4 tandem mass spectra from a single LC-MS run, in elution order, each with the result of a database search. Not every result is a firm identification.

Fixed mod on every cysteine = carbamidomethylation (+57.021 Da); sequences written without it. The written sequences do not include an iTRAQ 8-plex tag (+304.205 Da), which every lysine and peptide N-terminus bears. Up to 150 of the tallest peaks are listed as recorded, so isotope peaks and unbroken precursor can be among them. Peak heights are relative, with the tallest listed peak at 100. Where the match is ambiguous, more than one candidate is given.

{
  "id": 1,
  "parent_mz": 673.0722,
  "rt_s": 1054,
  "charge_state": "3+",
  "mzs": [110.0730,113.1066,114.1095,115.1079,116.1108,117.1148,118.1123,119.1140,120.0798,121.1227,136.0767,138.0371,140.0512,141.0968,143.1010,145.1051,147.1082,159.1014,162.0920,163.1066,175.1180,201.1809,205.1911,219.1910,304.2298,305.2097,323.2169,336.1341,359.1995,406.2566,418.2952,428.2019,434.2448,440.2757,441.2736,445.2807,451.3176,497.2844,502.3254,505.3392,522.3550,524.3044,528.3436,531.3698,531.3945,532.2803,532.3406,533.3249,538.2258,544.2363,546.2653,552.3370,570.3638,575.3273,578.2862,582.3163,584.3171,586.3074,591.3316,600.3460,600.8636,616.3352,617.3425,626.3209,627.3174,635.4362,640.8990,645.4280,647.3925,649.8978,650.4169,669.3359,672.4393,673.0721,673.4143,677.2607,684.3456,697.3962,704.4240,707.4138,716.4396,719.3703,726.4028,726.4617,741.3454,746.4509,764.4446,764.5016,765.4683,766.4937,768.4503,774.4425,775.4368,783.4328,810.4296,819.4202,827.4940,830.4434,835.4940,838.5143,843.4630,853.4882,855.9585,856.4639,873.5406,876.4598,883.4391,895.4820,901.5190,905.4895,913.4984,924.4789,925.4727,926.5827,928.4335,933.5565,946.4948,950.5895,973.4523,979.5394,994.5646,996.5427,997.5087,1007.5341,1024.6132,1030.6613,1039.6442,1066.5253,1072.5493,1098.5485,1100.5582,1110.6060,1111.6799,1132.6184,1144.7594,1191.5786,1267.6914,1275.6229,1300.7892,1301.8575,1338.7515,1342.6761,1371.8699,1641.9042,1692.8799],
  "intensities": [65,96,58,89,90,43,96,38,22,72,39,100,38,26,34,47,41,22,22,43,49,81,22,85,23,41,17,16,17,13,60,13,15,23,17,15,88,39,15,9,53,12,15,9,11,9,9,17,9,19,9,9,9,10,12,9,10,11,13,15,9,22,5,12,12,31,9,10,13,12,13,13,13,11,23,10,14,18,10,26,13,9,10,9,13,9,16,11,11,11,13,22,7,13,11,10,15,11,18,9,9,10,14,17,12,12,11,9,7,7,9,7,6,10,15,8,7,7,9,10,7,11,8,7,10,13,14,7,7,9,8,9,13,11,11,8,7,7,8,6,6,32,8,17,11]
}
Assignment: unassigned

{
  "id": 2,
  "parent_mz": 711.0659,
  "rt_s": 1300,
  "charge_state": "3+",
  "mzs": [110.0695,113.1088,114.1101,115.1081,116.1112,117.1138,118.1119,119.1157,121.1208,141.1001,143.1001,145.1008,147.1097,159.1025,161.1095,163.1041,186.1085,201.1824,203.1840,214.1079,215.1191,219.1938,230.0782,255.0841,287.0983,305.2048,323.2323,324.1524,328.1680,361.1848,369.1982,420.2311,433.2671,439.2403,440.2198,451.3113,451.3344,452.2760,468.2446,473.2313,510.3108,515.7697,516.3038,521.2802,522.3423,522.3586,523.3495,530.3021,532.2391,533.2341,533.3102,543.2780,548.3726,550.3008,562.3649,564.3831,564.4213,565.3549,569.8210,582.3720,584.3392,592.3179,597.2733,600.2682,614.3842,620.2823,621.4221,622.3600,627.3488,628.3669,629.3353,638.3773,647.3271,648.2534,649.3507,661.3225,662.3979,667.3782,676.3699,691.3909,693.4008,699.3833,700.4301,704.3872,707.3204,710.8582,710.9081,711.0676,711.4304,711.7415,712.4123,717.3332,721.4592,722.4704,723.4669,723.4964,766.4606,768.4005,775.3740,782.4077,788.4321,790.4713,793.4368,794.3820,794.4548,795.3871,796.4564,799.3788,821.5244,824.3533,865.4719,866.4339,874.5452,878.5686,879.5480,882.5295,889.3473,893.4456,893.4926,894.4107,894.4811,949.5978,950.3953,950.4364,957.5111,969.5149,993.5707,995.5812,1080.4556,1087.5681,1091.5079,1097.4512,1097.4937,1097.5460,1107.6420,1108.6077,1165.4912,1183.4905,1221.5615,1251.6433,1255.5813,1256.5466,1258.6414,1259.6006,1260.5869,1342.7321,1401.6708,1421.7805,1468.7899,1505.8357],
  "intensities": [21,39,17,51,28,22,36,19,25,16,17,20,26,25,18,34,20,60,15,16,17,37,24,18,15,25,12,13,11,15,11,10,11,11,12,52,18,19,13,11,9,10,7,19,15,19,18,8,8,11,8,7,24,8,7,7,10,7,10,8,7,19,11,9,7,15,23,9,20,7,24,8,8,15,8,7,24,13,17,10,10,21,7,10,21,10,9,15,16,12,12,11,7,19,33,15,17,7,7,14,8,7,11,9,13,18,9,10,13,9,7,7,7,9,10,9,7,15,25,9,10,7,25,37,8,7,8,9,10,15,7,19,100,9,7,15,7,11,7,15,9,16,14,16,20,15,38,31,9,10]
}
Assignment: TDAMAVHGLGLVNPK, probability 0.35
Fragment matches: y1 451.3113 | reporter ion 115.1081 | reporter ion 113.1088 | reporter ion 118.1119 | reporter ion 116.1112 | reporter ion 121.1208 | b10++ 629.3353 | y2 548.3726 | reporter ion 117.1138 | H immonium 110.0695 | reporter ion 119.1157 | b2 521.2802 | b3 592.3179 | reporter ion 114.1101 | b8 1087.5681 | b7++ 515.7697

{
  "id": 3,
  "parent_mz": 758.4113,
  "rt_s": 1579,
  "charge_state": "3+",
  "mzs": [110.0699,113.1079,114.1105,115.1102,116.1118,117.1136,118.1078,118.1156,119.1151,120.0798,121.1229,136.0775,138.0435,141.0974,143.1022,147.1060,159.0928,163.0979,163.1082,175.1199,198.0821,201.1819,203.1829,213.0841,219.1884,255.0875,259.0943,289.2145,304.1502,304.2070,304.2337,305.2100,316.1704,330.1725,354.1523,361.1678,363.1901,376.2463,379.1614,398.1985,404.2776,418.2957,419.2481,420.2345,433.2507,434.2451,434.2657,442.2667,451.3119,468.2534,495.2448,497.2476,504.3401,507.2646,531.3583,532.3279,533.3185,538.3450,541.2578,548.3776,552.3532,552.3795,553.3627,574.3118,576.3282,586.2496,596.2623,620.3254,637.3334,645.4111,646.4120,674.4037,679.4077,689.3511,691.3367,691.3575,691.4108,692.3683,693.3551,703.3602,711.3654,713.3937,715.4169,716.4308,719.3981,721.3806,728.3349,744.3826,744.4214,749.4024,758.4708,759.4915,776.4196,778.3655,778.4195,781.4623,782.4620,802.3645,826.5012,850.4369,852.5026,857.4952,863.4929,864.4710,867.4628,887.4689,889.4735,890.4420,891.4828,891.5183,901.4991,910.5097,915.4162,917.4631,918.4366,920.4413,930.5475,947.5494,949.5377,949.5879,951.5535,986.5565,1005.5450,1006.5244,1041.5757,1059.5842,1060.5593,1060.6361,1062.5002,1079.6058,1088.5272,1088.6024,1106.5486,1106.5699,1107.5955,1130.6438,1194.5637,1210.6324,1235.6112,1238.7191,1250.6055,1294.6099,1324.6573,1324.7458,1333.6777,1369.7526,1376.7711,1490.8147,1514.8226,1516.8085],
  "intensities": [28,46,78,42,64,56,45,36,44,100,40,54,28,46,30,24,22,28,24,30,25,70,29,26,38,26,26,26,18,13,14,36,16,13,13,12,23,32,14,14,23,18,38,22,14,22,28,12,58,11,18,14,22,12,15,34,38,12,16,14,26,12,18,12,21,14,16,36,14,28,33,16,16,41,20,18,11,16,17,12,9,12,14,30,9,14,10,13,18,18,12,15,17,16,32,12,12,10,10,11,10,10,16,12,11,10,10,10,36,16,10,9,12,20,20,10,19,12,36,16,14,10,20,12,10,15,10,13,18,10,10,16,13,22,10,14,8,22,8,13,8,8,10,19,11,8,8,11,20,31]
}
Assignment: EWTGINTFAPATQTK, probability 0.75
Fragment matches: reporter ion 114.1105 | reporter ion 116.1118 | y1 451.3119 | reporter ion 117.1136 | reporter ion 113.1079 | reporter ion 118.1078 | reporter ion 119.1151 | reporter ion 115.1102 | reporter ion 121.1229 | reporter ion 118.1156 | cleaved tag 305.2100 | b2 620.3254 | b5 891.4828 | y6 949.5377 | y2 552.3532 | b7 1106.5699 | W immonium 159.0928 | b1 434.2451 | b6 1005.5450 | b3 721.3806 | y4 781.4623 | b3-H2O 703.3602 | y4 M+1 782.4620 | b9 1324.6573 | y5 852.5026 | b8-H2O 1235.6112

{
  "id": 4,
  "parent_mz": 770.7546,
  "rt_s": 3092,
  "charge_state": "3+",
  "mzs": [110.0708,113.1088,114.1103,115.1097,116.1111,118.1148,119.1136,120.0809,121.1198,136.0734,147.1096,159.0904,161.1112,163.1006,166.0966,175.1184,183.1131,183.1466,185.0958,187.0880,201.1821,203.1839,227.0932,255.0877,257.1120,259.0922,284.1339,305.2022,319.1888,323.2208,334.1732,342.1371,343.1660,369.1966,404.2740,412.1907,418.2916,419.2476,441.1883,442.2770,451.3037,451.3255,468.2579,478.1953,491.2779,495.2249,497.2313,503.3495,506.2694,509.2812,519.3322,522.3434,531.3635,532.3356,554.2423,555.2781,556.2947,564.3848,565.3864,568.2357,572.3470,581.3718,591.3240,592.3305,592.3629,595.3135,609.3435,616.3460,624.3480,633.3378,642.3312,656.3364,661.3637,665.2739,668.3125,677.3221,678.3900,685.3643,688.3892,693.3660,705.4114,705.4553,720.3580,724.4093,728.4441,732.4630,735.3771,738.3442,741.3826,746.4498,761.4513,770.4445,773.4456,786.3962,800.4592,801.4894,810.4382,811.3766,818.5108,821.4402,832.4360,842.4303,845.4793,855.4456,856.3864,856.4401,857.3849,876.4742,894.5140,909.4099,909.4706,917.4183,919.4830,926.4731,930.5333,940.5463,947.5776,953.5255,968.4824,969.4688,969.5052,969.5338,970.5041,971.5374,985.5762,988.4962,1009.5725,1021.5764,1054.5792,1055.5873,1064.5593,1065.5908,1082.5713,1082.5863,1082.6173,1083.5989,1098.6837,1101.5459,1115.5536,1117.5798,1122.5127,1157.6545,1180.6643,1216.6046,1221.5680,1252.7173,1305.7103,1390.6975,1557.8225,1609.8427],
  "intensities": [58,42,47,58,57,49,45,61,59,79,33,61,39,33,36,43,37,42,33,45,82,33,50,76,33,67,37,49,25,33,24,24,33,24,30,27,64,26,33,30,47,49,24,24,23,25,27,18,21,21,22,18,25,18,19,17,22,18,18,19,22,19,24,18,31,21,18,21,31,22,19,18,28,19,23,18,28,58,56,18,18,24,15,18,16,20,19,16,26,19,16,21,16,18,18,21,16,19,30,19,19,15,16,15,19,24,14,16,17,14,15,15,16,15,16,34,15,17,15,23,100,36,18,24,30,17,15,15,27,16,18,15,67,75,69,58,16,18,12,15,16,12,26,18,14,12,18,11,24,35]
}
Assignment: unassigned

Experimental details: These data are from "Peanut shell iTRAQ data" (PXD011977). The specimen is from Arachis hypogaea. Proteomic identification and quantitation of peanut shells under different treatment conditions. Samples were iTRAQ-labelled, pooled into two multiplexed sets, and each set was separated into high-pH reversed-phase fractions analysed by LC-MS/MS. Conditions of this sample: run type: fraction series; material: shell; extract: high-pH reversed-phase peptide fraction; itraq channels: mixed treatment conditions. The digest was prepared with trypsin. Instrument of acquisition: TripleTOF 5600.